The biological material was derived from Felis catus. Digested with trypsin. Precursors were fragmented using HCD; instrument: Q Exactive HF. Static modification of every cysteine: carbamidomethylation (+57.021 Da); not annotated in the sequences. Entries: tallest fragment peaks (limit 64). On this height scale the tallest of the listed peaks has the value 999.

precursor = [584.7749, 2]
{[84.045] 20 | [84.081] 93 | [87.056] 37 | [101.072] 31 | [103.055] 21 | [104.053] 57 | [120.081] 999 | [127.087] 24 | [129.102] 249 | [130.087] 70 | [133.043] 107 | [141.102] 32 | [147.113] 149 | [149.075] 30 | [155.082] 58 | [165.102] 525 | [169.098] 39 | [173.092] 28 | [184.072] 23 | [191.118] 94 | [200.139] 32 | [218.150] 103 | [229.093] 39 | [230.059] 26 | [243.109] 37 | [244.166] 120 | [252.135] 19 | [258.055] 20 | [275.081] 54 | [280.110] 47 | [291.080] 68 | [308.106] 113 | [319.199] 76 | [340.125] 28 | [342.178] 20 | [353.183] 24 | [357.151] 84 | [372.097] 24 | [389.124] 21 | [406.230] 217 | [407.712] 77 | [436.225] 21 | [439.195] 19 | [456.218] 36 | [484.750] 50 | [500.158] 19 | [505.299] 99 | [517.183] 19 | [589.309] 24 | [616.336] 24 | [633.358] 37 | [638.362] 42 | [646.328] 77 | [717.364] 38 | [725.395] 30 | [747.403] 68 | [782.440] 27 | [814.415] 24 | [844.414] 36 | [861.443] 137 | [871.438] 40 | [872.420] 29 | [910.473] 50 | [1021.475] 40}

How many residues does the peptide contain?
Number of residues: 10.

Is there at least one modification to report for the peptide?
The answer is no.

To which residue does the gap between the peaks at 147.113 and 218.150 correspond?
The interval measures 71.037 and matches alanine (A), residue mass 71.037.

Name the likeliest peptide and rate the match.
FCNNQVSTAK - 0.99

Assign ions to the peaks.
  120.081 immonium F
  129.102 y1-H2O
  406.230 y4
  147.113 y1
  861.443 y8
  308.106 b2
  133.043 immonium C(cam)
  218.150 y2
  505.299 y5
  84.081 immonium K-NH3
  357.151 NNQ internal
  319.199 y3
  130.087 y1-NH3
  747.403 y7
  155.082 TA-H2O internal
  275.081 CN internal
  280.110 a2
  1021.475 y9
  229.093 NN internal
  633.358 y6
  87.056 immonium N
  243.109 NQ internal
  456.218 NNQV internal
  844.414 y8-NH3
  200.139 y2-H2O
  101.072 immonium Q
  173.092 TA internal
  616.336 y6-NH3
  389.124 CNN internal
  84.045 immonium Q-NH3
  342.178 NQV internal
  517.183 CNNQ internal

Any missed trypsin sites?
No missed sites.